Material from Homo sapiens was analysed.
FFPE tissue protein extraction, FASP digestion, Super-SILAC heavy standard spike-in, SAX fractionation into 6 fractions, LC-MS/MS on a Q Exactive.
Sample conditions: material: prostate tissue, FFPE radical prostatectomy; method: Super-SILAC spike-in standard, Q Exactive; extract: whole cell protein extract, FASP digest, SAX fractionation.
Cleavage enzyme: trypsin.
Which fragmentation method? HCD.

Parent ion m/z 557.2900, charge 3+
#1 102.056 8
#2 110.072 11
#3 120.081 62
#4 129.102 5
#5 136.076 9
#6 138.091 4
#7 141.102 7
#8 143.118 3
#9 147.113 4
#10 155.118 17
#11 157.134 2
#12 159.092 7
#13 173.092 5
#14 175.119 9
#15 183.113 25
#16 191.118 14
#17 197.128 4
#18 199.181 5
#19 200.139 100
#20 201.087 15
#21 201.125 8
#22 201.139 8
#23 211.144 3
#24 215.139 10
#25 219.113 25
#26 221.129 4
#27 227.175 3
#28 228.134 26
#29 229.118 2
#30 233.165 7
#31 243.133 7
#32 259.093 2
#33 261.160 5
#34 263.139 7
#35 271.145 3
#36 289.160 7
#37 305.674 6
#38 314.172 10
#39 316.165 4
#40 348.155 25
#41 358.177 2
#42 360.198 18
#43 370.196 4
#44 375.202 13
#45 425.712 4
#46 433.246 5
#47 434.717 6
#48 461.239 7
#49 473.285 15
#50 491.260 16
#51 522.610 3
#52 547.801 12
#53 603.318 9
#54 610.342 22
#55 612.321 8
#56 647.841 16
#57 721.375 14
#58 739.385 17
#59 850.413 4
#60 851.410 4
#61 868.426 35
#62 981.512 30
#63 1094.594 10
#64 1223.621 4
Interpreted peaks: 175.119 [y1 +R] | 289.160 [y2 +N] | 360.198 [y3 +A] | 473.285 [y4 +L] | 610.342 [y5 +H] | 305.674 [y5^2+] | 739.385 [y6 +E] | 370.196 [y6^2+] | 868.426 [y7 +E] | 434.717 [y7^2+] | 981.512 [y8 +I] | 491.260 [y8^2+] | 1094.594 [y9 +I] | 547.801 [y9^2+] | 612.321 [y10^2+ +E] | 647.841 [y11^2+ +A] | 721.375 [y12^2+ +F] | 228.134 [b2 +NL] | 375.202 [b3 +F] | 850.413 [y7-18] | 425.712 [y7-18^2+] | 603.318 [y10-18^2+] | 358.177 [b3-17] | 200.139 [a2] | 173.092 [int. AE-28] | 191.118 [int. FA-28] | 199.181 [int. II-28] | 201.087 [int. AE] | 215.139 [int. EI-28] | 219.113 [int. FA] | 227.175 [int. II] | 233.165 [int. LF-28] | 243.133 [int. EI] | 259.093 [int. EE] | 261.160 [int. LF] | 314.172 [int. AEI] | 348.155 [int. FAE] | 461.239 [int. LFAE] | 102.056 [imm(E)] | 110.072 [imm(H)] | 120.081 [imm(F)] | 851.410 [y7-18 iso1]
Sequence: NLFAEIIEEHLANR isolated at M+1
Posterior probability: 50%
Other candidates: N(deam)LFAEIIEEHLANR [40%]
Protein: Histone PARylation factor 1 (HPF1, Q9NWY4)
Location: 323-336
Species: Homo sapiens
Precursor neutral mass: 1668.848 Da (M+1 peak)